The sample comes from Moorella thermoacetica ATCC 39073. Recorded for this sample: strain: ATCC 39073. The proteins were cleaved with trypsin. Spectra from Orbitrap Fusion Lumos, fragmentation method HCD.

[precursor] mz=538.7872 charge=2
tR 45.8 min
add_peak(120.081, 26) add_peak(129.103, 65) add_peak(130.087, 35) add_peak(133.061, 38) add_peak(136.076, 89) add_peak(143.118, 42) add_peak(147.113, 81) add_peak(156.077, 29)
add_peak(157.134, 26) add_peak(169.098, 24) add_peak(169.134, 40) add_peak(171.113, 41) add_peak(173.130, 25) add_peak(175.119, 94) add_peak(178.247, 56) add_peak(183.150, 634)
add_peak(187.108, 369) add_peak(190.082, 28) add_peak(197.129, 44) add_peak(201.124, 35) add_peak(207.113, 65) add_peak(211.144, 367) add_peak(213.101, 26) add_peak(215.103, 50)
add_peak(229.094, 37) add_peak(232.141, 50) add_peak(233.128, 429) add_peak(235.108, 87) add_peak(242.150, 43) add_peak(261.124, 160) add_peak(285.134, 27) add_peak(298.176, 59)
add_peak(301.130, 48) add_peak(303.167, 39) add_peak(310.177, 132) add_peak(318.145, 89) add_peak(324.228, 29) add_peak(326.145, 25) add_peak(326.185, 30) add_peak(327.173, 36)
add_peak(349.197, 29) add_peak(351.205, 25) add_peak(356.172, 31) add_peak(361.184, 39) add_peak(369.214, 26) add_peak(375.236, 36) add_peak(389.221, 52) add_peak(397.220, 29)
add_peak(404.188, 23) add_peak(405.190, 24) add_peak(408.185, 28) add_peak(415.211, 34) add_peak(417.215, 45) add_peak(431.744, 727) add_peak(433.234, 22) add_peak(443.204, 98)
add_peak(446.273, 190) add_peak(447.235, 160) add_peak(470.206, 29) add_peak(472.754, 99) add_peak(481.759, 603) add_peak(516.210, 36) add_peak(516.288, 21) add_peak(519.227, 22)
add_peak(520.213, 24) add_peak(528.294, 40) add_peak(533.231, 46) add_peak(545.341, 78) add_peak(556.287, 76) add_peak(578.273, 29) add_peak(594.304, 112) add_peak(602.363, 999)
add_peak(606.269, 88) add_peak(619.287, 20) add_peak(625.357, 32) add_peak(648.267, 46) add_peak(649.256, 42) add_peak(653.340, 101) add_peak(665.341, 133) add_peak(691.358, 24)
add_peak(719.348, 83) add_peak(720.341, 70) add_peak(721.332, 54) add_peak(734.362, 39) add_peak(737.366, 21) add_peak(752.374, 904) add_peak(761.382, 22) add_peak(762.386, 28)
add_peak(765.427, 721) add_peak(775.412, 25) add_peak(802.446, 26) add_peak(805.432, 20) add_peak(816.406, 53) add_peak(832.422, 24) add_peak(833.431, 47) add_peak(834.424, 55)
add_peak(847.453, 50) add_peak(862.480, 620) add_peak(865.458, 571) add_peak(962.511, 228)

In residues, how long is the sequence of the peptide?
Number of residues: 10.

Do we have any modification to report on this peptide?
None to report.

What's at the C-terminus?
Arginine, written R.

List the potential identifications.
DVPYGVATVR
Chance of being right: 0.90

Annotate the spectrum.
136.076 imm(Y), 175.119 y1, 187.108 a2, 215.103 b2, 318.145 int. PYG, 375.236 y3, 417.215 int. VPYG, 431.744 y8²⁺, 446.273 y4, 545.341 y5, 602.363 y6, 765.427 y7, 862.480 y8
Likely also present: LPLSAFHYK, charge 2, m/z 538.30; its peaks: 147.113 y1, 211.144 b2, 310.177 y2, 324.228 b3, 447.235 y3, 594.304 y4, 665.341 y5, 752.374 y6, 865.458 y7, 962.511 y8